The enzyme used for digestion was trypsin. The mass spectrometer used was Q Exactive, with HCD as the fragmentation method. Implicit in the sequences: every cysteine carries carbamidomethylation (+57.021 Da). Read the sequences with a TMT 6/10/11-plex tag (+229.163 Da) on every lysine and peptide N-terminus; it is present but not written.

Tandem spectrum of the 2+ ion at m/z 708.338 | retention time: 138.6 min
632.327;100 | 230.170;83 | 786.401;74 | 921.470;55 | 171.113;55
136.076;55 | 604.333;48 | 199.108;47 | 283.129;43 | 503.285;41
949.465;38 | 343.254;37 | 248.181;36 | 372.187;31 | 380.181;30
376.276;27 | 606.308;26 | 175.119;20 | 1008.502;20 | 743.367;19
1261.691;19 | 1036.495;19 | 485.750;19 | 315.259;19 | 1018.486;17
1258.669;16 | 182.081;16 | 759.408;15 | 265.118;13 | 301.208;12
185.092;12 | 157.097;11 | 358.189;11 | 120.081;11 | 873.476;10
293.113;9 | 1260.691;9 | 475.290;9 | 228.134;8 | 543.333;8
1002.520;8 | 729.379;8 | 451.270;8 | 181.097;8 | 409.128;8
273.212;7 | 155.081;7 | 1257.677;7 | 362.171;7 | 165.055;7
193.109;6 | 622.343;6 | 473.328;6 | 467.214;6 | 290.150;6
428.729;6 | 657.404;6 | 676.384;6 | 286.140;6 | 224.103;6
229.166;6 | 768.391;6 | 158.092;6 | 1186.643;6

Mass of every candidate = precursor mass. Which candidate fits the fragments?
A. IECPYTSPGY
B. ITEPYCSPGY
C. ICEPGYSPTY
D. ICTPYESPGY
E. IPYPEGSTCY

Answer: C
Compare the matched b and y ions: 4 for A, 2 for B, 11 for C, 4 for D and 2 for E.

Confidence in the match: 0.99
Marked peaks: immonium Y = 136.08; int. PG = 155.08; int. SP-CO = 157.10; int. PT-CO = 171.11; int. PT-H2O = 181.10; y1+ = 182.08; int. SP = 185.09; int. PT = 199.11; intact tag = 230.17; y2-H2O+ = 265.12; y2+ = 283.13; int. SPT = 286.14; a1+ = 315.26; b1+ = 343.25; y3-H2O+ = 362.17; y3+ = 380.18; y4+ = 467.21; a2+ = 475.29; b2+ = 503.29; a3+ = 604.33; b3+ = 632.33; b4+ = 729.38; b5-H2O+ = 768.39; b5+ = 786.40; a6+ = 921.47; b6+ = 949.47; a7+ = 1008.50; b7-H2O+ = 1018.49; b7+ = 1036.50